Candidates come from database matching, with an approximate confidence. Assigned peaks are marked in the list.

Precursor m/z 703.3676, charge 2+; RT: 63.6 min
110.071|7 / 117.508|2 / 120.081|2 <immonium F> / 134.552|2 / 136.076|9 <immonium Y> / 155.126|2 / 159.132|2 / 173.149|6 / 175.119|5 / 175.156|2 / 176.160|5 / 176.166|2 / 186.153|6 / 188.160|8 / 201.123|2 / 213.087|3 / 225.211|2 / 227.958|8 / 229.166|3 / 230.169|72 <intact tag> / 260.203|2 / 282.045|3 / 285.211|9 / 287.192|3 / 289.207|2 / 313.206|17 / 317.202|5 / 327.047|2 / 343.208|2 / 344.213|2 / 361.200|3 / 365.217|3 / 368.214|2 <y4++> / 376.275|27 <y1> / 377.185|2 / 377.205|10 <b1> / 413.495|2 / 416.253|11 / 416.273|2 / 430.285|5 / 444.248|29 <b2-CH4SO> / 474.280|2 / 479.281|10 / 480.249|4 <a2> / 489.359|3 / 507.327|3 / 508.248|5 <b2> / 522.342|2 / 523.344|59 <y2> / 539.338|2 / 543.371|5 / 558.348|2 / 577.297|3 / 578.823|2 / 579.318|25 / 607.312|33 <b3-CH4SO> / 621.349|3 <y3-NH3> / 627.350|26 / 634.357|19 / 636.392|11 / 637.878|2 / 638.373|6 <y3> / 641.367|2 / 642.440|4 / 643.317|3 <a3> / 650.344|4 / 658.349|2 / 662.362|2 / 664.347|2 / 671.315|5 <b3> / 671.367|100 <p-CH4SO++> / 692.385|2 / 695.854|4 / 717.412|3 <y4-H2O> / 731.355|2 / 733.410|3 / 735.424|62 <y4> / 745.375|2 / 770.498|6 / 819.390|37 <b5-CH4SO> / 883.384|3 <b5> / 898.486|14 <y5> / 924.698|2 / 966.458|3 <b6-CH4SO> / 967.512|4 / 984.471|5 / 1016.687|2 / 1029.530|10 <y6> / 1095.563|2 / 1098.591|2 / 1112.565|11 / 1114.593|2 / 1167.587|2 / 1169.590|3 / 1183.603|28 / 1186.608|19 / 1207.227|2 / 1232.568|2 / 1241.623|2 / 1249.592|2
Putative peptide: [+229.1629]-M[+15.9949]MYPDFK[+229.1629], almost certain
Mods: a TMT 6/10/11-plex tag on the N-terminus, oxidation on M1 and a TMT 6/10/11-plex tag on K7; Measured neutral mass: 1404.721 Da

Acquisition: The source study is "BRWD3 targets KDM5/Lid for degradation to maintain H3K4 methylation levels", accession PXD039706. Sample organism: Drosophila melanogaster. The sample: material: embryos; time: 18-24 h after egg laying; extract: anti-HA immunoprecipitation; mixed conditions: BRWD3-HA IP and Oregon-R control IP, 3 replicates each. The proteins had been digested by trypsin. Run on Orbitrap Fusion, fragmented with HCD.